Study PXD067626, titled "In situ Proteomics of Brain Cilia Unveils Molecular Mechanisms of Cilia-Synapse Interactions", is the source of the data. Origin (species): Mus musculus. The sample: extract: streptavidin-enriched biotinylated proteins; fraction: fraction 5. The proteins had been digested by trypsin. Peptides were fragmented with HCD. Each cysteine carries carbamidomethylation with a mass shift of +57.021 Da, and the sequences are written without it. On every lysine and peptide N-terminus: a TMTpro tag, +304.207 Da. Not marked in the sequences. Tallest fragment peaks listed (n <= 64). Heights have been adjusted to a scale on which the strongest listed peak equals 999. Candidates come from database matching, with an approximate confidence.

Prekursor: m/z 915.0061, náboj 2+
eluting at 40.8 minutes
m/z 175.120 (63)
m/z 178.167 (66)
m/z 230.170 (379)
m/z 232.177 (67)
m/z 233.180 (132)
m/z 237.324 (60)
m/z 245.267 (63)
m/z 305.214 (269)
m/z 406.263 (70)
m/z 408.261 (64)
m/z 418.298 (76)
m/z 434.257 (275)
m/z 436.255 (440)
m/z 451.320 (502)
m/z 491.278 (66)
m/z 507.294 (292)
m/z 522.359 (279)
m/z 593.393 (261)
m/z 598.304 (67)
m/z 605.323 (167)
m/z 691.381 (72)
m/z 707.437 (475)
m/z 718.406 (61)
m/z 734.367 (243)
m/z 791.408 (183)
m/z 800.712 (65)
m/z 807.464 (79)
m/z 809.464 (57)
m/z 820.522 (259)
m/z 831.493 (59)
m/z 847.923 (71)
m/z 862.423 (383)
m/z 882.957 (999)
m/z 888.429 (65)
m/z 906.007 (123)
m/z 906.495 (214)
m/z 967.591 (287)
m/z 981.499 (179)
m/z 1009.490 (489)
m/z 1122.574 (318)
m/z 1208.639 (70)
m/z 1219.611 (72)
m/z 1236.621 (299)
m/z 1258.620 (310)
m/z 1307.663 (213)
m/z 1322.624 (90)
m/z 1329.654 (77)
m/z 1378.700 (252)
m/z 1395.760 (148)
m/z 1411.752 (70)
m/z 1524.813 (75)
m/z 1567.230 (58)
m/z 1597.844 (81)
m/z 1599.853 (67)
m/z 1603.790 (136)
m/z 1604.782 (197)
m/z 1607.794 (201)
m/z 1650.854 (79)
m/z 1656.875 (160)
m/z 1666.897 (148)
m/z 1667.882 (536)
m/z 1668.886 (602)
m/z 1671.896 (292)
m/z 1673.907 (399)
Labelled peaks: 451.320 = y1, 522.359 = y2, 593.393 = y3, 707.437 = y4, 820.522 = y5, 967.591 = y6, 1395.760 = y10, 434.257 = b1, 491.278 = b2, 605.323 = b3, 734.367 = b4, 862.423 = b5, 1009.490 = b6, 1122.574 = b7, 1236.621 = b8, 1307.663 = b9, 1378.700 = b10, 406.263 = a1, 981.499 = a6, 906.007 = precursor-H2O²⁺, 906.495 = precursor-NH3²⁺, 305.214 = tag ion
Rank 1: EGNEQFINAAK, probability 0.99
Formula: C68[13C]14H131N17[15N]4O25
Monoisotopic mass: 1827.9976 Da
Cleavages seen: 10 of 10
Protein's organism: Sus scrofa
Measured neutral mass: 1827.998 Da